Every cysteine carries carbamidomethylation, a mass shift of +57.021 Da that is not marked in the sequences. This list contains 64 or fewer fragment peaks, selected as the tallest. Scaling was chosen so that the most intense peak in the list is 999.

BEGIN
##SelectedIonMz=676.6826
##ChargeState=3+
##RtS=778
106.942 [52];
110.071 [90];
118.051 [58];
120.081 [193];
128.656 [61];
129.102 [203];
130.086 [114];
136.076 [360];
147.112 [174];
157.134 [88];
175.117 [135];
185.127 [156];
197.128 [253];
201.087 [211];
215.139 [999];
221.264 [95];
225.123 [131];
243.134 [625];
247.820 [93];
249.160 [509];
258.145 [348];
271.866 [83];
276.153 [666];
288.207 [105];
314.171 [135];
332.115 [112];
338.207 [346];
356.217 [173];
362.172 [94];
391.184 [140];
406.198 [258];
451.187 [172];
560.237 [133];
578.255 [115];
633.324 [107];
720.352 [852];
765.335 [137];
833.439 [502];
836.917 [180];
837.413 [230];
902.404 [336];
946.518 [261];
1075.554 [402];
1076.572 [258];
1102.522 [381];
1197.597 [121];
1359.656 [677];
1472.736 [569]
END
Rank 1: ELIAEIGSLSLHCTIDEK
Estimated confidence: toss-up
Other contenders: ELLAEIGSLSLHCTIDEK - toss-up
Labelled peaks for the leading candidate:
ion	m/z
a(2)	215.139
y(12)	1359.656
y(2)	276.153
b(2)	243.134
y(13)	1472.736
y(9)	1102.522
y(2)-H2O	258.145
b(3)-H2O	338.207
y(7)	902.404
y(15)++ iso1	837.413
int. AE	201.087
y(1)-H2O	129.102
y(15)++	836.917
y(1)	147.112
b(3)	356.217
int. IA	185.127
y(3)	391.184
y(6)	765.335
int. IAE	314.171
b(2)-H2O	225.123
y(10)-H2O	1197.597
y(1)-NH3	130.086
immonium H	110.071
int. IA-CO	157.134

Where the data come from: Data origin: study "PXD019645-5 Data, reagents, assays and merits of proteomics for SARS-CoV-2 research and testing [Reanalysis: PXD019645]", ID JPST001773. Protease for the digest: trypsin. Acquisition was done on Orbitrap Fusion Lumos.